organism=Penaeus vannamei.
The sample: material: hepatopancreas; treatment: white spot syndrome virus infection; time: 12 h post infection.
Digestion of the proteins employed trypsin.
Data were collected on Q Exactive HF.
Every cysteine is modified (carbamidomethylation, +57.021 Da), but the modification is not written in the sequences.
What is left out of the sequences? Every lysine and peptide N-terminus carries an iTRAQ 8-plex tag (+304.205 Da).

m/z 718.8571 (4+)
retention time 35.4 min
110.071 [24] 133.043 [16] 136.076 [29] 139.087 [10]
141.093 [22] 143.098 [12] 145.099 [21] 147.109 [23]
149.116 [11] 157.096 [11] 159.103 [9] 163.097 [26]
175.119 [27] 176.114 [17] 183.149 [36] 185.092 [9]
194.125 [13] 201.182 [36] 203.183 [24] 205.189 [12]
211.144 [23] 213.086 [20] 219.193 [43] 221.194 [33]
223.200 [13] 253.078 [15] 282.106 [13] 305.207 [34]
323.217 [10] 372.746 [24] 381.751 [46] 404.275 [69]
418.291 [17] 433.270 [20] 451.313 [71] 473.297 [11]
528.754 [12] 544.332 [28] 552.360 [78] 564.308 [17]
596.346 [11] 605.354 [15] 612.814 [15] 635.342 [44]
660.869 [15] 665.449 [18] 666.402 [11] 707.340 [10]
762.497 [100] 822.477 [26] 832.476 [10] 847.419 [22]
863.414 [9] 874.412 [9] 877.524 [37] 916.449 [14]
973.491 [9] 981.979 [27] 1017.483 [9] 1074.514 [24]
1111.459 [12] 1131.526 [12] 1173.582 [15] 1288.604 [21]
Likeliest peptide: QCGGCCDSPLLECRPEVVK
Estimated probability: 0.90
Close rivals: none
Modifications: only the fixed ones
Bonds covered: 6 of 18
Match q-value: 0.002
Measured neutral mass: 2871.399 Da
Stretches of unproven order: C2-G4, C5-S8, P9-L11, C13-V18
Annotation:
110.071 [24][?] 133.043 [16][C(cam) immonium] 136.076 [29][?] 139.087 [10][?]
141.093 [22][?] 143.098 [12][?] 145.099 [21][?] 147.109 [23][?]
149.116 [11][?] 157.096 [11][?] 159.103 [9][?] 163.097 [26][?]
175.119 [27][?] 176.114 [17][?] 183.149 [36][?] 185.092 [9][?]
194.125 [13][?] 201.182 [36][?] 203.183 [24][?] 205.189 [12][?]
211.144 [23][?] 213.086 [20][?] 219.193 [43][?] 221.194 [33][?]
223.200 [13][?] 253.078 [15][?] 282.106 [13][?] 305.207 [34][?]
323.217 [10][?] 372.746 [24][?] 381.751 [46][?] 404.275 [69][?]
418.291 [17][?] 433.270 [20][b1] 451.313 [71][y1] 473.297 [11][?]
528.754 [12][?] 544.332 [28][?] 552.360 [78][?] 564.308 [17][?]
596.346 [11][y7++] 605.354 [15][?] 612.814 [15][?] 635.342 [44][?]
660.869 [15][y8++] 665.449 [18][?] 666.402 [11][?] 707.340 [10][b4]
762.497 [100][?] 822.477 [26][y11++] 832.476 [10][?] 847.419 [22][?]
863.414 [9][?] 874.412 [9][?] 877.524 [37][?] 916.449 [14][?]
973.491 [9][?] 981.979 [27][?] 1017.483 [9][?] 1074.514 [24][y15-H2O++]
1111.459 [12][?] 1131.526 [12][?] 1173.582 [15][?] 1288.604 [21][?]